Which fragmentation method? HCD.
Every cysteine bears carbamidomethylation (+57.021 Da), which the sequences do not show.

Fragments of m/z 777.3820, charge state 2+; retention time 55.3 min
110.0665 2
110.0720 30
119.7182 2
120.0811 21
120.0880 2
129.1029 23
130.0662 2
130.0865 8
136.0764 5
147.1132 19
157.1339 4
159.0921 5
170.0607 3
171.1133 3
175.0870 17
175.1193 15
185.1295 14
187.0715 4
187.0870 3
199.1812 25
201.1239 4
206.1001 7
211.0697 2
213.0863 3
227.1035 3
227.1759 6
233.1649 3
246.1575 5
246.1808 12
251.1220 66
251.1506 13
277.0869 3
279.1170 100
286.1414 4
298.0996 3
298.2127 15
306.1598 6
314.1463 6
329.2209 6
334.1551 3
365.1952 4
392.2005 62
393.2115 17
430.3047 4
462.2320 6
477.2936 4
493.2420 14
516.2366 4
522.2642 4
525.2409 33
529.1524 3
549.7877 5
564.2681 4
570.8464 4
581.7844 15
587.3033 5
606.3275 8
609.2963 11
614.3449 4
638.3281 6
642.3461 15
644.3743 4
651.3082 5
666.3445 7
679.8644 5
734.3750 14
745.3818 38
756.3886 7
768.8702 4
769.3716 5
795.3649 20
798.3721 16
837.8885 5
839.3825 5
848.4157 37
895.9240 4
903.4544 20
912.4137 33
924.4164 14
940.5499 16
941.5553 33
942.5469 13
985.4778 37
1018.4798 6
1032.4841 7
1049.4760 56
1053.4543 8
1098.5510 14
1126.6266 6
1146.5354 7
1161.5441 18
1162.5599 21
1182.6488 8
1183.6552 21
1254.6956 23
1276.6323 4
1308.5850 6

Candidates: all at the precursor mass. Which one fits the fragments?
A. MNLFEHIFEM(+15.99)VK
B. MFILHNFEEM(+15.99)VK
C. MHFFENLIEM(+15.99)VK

B, peptide MFILHNFEEM(+15.99)VK. Matching the b and y ions to the spectrum gives 7 for A, 18 for B and 7 for C.

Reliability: confident
Interpreted peaks:
mz,ion
110.0720,Imm-H
120.0811,Imm-F
129.1029,y1-H2O
130.0865,y1-NH3
147.1132,y1
199.1812,int IL-CO
227.1759,int IL
246.1808,y2
251.1220,a2
251.1506,int LH
277.0869,int EM(+15.99)
279.1170,b2
329.2209,y3-CH4SO
365.1952,int LHN
392.2005,b3
493.2420,y8-CH4SO²⁺
516.2366,y8-H2O²⁺
522.2642,y4
525.2409,y8²⁺
549.7877,y9-CH4SO²⁺
581.7844,y9²⁺
587.3033,y5-CH4SO
606.3275,y10-CH4SO²⁺
638.3281,y10²⁺
642.3461,b5
651.3082,y5
734.3750,y6-CH4SO
745.3818,parent-CH4SO²⁺
756.3886,b6
768.8702,parent-NH3²⁺
769.3716,parent-NH3²⁺ 13C
798.3721,y6
848.4157,y7-CH4SO
903.4544,b7
912.4137,y7
985.4778,y8-CH4SO
1049.4760,y8
1161.5441,b9
1162.5599,y9
1308.5850,b10